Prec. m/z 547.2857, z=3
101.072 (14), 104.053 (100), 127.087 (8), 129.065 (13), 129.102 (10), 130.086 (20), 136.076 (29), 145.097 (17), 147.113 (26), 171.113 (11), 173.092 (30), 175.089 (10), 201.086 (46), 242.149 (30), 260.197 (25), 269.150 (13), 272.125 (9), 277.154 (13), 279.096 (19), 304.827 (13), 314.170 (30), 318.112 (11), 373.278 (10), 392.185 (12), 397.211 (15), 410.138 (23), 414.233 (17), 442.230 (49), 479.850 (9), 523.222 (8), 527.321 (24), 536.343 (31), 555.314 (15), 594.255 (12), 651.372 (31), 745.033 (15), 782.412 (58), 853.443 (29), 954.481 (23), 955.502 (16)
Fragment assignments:
101.07	a2
104.05	immonium M
129.07	b2
129.10	y1-H2O
130.09	y1-NH3
136.08	immonium Y
145.10	int. TA-CO
147.11	y1
171.11	int. GI
173.09	int. TA
201.09	int. AE
242.15	b3
260.20	y2
277.15	int. YL
279.10	int. DY
314.17	int. IAE
318.11	int. AMD
373.28	y3
410.14	int. MDY
414.23	a5
442.23	b5
523.22	int. MDYL
527.32	a6
536.34	y4
555.31	b6
651.37	y5
782.41	y6
853.44	y7
954.48	y8
First choice: AGIAEIMTAMDYLIK [secure, 99%]
Molecular formula: C73H122N16O22S2 | Monoisotopic mass: 1638.8361 Da | Bond coverage: 12 of 14 | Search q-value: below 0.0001 | Order taken from the database: A1-G2, A4-E5

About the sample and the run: Sample source (organism): Bacillus subtilis subsp. subtilis str. 168. The proteins had been digested by trypsin. The instrument in this experiment was Q Exactive.